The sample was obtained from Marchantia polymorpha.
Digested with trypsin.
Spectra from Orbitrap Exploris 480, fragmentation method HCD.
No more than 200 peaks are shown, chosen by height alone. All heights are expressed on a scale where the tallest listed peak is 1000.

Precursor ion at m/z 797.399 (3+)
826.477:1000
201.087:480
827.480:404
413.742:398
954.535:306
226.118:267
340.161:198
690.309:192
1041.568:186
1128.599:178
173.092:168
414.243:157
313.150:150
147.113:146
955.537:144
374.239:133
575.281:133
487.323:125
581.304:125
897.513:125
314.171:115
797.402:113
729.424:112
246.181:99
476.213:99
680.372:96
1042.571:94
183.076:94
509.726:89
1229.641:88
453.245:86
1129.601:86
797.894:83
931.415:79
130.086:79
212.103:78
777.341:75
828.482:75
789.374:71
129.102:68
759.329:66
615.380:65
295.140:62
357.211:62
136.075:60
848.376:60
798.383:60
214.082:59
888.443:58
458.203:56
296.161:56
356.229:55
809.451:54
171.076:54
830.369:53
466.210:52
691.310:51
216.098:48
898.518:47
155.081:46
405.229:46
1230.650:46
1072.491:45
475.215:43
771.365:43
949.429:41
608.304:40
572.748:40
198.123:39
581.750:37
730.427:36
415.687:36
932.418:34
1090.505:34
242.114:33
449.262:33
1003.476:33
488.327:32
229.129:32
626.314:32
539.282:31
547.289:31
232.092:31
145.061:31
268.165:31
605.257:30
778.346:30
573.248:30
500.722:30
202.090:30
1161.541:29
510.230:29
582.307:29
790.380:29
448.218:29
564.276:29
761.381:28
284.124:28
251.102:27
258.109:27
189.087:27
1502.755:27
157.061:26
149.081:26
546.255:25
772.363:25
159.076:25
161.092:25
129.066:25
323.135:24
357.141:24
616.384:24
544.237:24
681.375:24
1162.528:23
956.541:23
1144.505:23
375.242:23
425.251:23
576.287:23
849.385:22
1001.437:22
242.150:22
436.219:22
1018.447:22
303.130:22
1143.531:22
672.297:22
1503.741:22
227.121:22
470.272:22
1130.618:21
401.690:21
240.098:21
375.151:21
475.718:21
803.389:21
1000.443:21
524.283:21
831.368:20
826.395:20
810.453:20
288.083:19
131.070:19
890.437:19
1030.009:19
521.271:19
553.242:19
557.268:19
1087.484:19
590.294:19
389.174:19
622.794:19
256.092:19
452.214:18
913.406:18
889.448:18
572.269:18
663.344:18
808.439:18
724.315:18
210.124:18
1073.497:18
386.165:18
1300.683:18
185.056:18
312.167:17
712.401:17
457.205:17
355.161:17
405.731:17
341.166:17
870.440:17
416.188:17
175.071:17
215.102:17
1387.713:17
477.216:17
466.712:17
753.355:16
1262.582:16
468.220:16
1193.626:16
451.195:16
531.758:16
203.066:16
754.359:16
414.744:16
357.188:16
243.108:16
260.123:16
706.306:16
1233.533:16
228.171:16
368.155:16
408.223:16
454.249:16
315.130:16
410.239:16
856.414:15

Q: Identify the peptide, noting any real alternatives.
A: EALPQSYVDSATSSGAPNQIQVK
Confidence: high, 99%

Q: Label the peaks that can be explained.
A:
| m/z | ion |
|---|---|
| 147.113 | y1 |
| 246.181 | y2 |
| 374.239 | y3 |
| 487.323 | y4 |
| 615.380 | y5 |
| 729.424 | y6 |
| 826.477 | y7 |
| 413.742 | y7^2+ |
| 897.513 | y8 |
| 449.262 | y8^2+ |
| 954.535 | y9 |
| 1041.568 | y10 |
| 1128.599 | y11 |
| 1229.641 | y12 |
| 1300.683 | y13 |
| 1387.713 | y14 |
| 1502.755 | y15 |
| 201.087 | b2 |
| 314.171 | b3 |
| 539.282 | b5 |
| 626.314 | b6 |
| 789.374 | b7 |
| 888.443 | b8 |
| 1003.476 | b9 |
| 1090.505 | b10 |
| 1161.541 | b11 |
| 1262.582 | b12 |
| 129.102 | y1-H2O |
| 130.086 | y1-NH3 |
| 228.171 | y2-H2O |
| 356.229 | y3-H2O |
| 357.211 | y3-NH3 |
| 712.401 | y6-NH3 |
| 809.451 | y7-NH3 |
| 405.229 | y7-NH3^2+ |
| 1030.009 | y20-H2O^2+ |
| 183.076 | b2-H2O |
| 296.161 | b3-H2O |
| 521.271 | b5-H2O |
| 608.304 | b6-H2O |
| 771.365 | b7-H2O |
| 870.440 | b8-H2O |
| 1072.491 | b10-H2O |
| 1143.531 | b11-H2O |
| 1144.505 | b11-NH3 |
| 173.092 | a2 |
| 761.381 | a7 |
| 797.402 | p^3+ |
| 129.066 | GA internal |
| 145.061 | SG internal |
| 157.061 | SS-H2O internal |
| 159.076 | SA internal |
| 161.092 | TS-CO internal |
| 171.076 | TS-H2O internal |
| 175.071 | SS internal |
| 185.056 | DS-H2O internal |
| 189.087 | TS internal |
| 198.123 | PQ-CO internal |
| 203.066 | DS internal |
| 212.103 | PN internal |
| 214.082 | SSG-H2O internal |
| 215.102 | VD internal |
| 216.098 | QS internal |
| 226.118 | PQ internal |
| 232.092 | SSG internal |
| 242.114 | SAT-H2O internal |
| 242.150 | QI internal |
| 243.108 | NQ internal |
| 251.102 | SY internal |
| 260.123 | SAT internal |
| 295.140 | PQS-H2O internal |
| 303.130 | SSGA internal |
| 313.150 | PQS internal |
| 340.161 | PNQ internal |
| 375.151 | DSAT internal |
| 410.239 | ALPQ internal |
| 453.245 | PNQI internal |
| 476.213 | PQSY internal |
| 575.281 | PQSYV internal |
| 581.304 | PNQIQ internal |
| 680.372 | PNQIQV internal |
| 690.309 | PQSYVD internal |
| 136.075 | imm(Y) |
| 202.090 | b2 M+1 |
| 227.121 | PQ internal M+1 |
| 341.166 | PNQ internal M+1 |
| 375.242 | y3 M+1 |
| 405.731 | y7-NH3^2+ M+1 |
| 414.243 | y7^2+ M+1 |
| 414.744 | y7^2+ M+2 |
| 454.249 | PNQI internal M+1 |
| 477.216 | PQSY internal M+1 |
| 488.327 | y4 M+1 |
| 576.287 | PQSYV internal M+1 |
| 582.307 | PNQIQ internal M+1 |
| 616.384 | y5 M+1 |
| 681.375 | PNQIQV internal M+1 |
| 691.310 | PQSYVD internal M+1 |
| 730.427 | y6 M+1 |
| 772.363 | b7-H2O M+1 |
| 790.380 | b7 M+1 |
| 810.453 | y7-NH3 M+1 |
| 827.480 | y7 M+1 |
| 828.482 | y7 M+2 |
| 889.448 | b8 M+1 |
| 898.518 | y8 M+1 |
| 955.537 | y9 M+1 |
| 956.541 | y9 M+2 |
| 1042.571 | y10 M+1 |
| 1073.497 | b10-H2O M+1 |
| 1129.601 | y11 M+1 |
| 1230.650 | y12 M+1 |